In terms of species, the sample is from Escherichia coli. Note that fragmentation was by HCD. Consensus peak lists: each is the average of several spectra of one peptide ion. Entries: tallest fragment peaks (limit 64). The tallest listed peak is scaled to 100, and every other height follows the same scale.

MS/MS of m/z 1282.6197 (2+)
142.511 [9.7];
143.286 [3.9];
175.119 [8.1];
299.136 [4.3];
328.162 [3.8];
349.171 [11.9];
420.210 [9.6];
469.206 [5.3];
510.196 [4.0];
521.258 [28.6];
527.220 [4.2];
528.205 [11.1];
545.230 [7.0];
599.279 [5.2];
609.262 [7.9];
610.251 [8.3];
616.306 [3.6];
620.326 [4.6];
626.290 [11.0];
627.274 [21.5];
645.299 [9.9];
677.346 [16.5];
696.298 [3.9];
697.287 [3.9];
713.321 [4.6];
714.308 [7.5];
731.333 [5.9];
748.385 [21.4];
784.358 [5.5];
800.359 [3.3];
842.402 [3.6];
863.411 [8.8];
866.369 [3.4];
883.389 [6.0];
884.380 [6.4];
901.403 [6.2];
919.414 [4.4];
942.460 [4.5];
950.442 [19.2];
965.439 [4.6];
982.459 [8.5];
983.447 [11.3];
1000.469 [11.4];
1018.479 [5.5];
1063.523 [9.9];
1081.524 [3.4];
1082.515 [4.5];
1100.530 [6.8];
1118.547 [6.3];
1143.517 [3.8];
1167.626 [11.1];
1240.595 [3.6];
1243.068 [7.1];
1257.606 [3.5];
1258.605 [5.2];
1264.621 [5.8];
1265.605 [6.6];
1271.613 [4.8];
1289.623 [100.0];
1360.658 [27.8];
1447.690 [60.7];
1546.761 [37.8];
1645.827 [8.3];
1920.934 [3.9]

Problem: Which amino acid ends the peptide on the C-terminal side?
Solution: K (lysine).

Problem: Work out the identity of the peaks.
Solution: 349.17 = y3 +SDK; 420.21 = y4 +A; 521.26 = y5 +T; 620.33 = y6 +V; 677.35 = y7 +G; 748.39 = y8 +A; 863.41 = y9 +D; 950.44 = y10 +S; 1063.52 = y11 +L; 1289.62 = y13 +PE; 1360.66 = y14 +A; 1447.69 = y15 +S; 1546.76 = y16 +V; 1645.83 = y17 +V; 1920.93 = y20 +SST; 545.23 = b6; 731.33 = b8 +VS; 919.41 = b10 +ST; 1018.48 = b11 +V; 1271.61 = y13-H2O; 299.14 = b4-H2O; 527.22 = b6-H2O; 528.21 = b6-NH3; 626.29 = b7-H2O; 627.27 = b7-NH3; 713.32 = b8-H2O; 714.31 = b8-NH3; 800.36 = b9-H2O; 901.40 = b10-H2O; 1000.47 = b11-H2O; 1100.53 = b12-NH3; 1257.61 = b14-H2O; 328.16 = int NNV; 1258.61 = b14-H2O isotope

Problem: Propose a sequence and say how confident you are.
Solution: SASANNVSSTVVSAPELSDAGVTASDK
Conf.: secure, 99%

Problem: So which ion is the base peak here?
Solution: It is y13 at m/z 1289.623: the last 13 residues (PELSDAGVTASDK), charge 1+.

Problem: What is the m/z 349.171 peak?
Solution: Peak at m/z 349.171, assigned y3: the last 3 residues (SDK), charge 1+.

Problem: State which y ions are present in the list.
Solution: y3, y4, y5, y6, y7, y8, y9, y10, y11, y13, y14, y15, y16, y17 and y20.